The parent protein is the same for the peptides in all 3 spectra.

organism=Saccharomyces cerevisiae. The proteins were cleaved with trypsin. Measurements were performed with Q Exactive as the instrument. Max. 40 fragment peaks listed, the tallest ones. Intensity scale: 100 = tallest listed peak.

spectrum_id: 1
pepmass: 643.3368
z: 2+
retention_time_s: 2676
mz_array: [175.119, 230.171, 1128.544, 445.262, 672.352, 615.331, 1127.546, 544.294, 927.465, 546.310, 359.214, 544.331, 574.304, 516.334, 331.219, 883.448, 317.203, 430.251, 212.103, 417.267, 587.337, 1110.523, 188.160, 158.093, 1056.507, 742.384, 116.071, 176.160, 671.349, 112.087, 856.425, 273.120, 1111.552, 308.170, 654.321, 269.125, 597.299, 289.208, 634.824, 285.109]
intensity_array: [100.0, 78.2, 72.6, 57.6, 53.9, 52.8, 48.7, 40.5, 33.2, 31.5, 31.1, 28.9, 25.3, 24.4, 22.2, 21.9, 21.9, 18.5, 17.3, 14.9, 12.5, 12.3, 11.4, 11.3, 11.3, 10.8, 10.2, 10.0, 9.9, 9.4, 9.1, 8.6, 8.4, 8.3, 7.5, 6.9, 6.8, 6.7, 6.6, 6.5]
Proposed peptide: (tmt)-EANAGPNLDR
ID confidence: 99%
Not ruled out: none close
Fragment assignments: {"y1+": 175.119, "whole tag": 230.171, "b5+": 672.352, "b4+": 615.331, "b3+": 544.294, "y9+": 927.465, "b1+": 359.214, "a1+": 331.219, "b7+": 883.448, "b2+": 430.251, "int PN": 212.103, "a4+": 587.337, "y1-NH3+": 158.093, "y7+": 742.384, "y6+": 671.349, "R-NH3 immonium": 112.087, "y8+": 856.425, "y2-NH3+": 273.120, "b9+": 1111.552, "y6-NH3+": 654.321, "int GPN": 269.125, "y5-NH3+": 597.299, "prec-NH3++": 634.824}

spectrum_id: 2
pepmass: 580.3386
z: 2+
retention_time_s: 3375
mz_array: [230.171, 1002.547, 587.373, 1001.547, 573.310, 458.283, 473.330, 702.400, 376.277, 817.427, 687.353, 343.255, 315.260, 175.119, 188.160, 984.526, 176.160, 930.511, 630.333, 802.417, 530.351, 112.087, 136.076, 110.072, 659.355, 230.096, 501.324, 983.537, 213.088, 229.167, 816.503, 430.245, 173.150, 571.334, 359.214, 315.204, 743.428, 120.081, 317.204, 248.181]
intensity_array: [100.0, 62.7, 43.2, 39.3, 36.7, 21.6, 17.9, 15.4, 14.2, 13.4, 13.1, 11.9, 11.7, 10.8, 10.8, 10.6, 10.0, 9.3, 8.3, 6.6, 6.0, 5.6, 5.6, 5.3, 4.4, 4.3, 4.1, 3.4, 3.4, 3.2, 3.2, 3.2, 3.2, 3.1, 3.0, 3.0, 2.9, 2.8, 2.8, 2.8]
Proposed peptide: (tmt)-LDDGGPK(tmt)
ID confidence: 99%
Not ruled out: none close
Fragment assignments: {"whole tag": 230.171, "y4+": 587.373, "b3+": 573.310, "b2+": 458.283, "y2+": 473.330, "y5+": 702.400, "y1+": 376.277, "y6+": 817.427, "b5+": 687.353, "b1+": 343.255, "a1+": 315.260, "b4+": 630.333, "y3+": 530.351, "a5+": 659.355, "prec-H2O++": 571.334}

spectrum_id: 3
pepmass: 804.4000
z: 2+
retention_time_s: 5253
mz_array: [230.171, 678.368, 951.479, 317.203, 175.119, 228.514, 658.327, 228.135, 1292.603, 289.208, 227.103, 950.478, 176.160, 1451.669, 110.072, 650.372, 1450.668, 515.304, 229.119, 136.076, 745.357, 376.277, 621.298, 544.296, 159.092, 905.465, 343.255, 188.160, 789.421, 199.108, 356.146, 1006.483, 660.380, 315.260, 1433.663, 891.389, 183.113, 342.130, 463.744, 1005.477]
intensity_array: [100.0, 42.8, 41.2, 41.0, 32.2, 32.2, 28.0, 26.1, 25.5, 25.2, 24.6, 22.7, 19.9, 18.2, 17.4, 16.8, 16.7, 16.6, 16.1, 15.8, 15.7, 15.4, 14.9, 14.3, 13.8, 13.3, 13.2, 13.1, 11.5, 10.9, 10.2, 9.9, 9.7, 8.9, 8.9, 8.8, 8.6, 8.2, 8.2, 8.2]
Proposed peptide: (tmt)-SPEDSPYLWER
ID confidence: 99%
Not ruled out: none close
Fragment assignments: {"whole tag": 230.171, "b1+": 317.203, "y1+": 175.119, "b4+": 658.327, "a1+": 289.208, "y7+": 950.478, "a3+": 515.304, "Y immonium": 136.076, "b5+": 745.357, "W immonium": 159.092, "b7+ 13C": 1006.483, "int PED": 342.130, "b7+": 1005.477}

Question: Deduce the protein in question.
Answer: Glycogen debranching enzyme (GDB1, Q06625).